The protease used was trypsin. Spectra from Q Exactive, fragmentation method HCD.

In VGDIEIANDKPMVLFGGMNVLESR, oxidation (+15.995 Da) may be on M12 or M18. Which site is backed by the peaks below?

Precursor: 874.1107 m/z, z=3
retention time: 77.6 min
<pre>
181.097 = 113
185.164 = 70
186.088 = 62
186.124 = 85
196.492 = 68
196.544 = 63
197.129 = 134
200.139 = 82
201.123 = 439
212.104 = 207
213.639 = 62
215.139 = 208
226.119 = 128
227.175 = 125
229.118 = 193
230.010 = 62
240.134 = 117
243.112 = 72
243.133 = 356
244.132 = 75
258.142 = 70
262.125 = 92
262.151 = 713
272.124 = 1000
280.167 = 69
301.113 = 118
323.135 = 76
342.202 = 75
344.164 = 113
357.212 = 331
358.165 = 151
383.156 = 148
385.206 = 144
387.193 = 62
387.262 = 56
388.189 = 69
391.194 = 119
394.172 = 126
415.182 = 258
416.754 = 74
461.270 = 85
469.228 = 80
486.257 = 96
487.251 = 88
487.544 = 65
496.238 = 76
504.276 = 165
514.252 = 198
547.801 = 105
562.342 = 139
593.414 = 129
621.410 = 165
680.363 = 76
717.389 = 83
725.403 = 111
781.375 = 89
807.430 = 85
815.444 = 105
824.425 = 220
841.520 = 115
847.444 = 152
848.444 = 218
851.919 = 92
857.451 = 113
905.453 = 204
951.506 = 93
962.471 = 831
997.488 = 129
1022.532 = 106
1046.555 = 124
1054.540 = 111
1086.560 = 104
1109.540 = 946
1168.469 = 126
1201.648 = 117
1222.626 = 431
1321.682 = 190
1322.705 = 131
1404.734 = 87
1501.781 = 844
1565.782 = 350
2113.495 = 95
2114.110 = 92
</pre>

M12 bears the modification, and the peptide is VGDIEIANDKPM(+15.99)VLFGGMNVLESR. M12 fits y8 at 905.453, y9 at 962.471 and y11 at 1222.626; the alternative, M18, fails to.

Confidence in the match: confident, 99%
Fragment matches:
  262.15 y2
  391.19 y3
  504.28 y4
  717.39 y6
  905.45 y8
  962.47 y9
  1109.54 y10
  1222.63 y11
  1321.68 y12
  1565.78 y14
  847.44 y15^2
  997.49 y18^2
  272.12 b3
  385.21 b4
  514.25 b5
  487.25 y4-NH3
  1404.73 y13-CH4SO
  1501.78 y14-CH4SO
  815.44 y15-CH4SO^2
  496.24 b5-H2O
  680.36 b7-H2O
  244.13 a3
  357.21 a4
  486.26 a5
  186.09 int. AN
  201.12 int. DI-CO
  215.14 int. IE-CO
  229.12 int. DI
  243.13 int. IE
  301.11 int. AND
  342.20 int. VLE
  344.16 int. PM(+15.99)V
  415.18 int. GDIE